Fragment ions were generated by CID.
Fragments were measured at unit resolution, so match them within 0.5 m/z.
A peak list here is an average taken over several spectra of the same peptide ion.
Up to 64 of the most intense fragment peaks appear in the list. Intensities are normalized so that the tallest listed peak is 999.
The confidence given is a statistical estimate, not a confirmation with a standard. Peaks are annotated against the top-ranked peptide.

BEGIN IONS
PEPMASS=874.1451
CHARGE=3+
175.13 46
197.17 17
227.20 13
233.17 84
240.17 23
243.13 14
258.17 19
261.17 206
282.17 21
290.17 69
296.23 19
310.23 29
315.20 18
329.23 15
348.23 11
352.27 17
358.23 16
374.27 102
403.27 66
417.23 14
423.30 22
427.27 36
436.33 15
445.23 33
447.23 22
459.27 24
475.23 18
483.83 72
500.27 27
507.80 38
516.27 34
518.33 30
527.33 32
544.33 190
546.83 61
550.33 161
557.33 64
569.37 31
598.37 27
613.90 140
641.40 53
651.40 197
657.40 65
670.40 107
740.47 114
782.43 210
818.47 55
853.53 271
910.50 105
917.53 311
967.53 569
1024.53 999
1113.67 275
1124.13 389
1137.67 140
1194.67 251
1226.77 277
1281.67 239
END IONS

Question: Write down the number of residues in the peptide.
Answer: Its length is 24 residues.

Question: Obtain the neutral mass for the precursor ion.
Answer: The value is 2619.413 Da, the product of (m/z − 1.00728) and 3.

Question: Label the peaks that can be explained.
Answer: y9 1024.53, y8 967.53, y21²⁺ 1124.13, b8 917.53, b11 1226.77, b10 1113.67, y11 1194.67, y12 1281.67, y6 782.43, b2 261.17, y5 651.40, y4 550.33, b11²⁺ 613.90, y10 1137.67, b12²⁺ 670.40, y7 910.50, b3 374.27, a2 233.17, y2 290.17, y3 403.27, b10²⁺ 557.33, b7 818.47, y12²⁺ 641.40, y1 175.13, b9²⁺ 507.80, y10²⁺ 569.37, b8²⁺ 459.27

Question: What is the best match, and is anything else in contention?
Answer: FILPPSYVPVILSGLGGQMTFIDR
Conf.: 99%

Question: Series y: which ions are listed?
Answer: y1, y2, y3, y4, y5, y6, y7, y8, y9, y10, y11, y12 and y21.

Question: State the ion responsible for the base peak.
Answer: m/z 1024.53 corresponds to y9, i.e. the last 9 residues (GGQMTFIDR), charge 1+.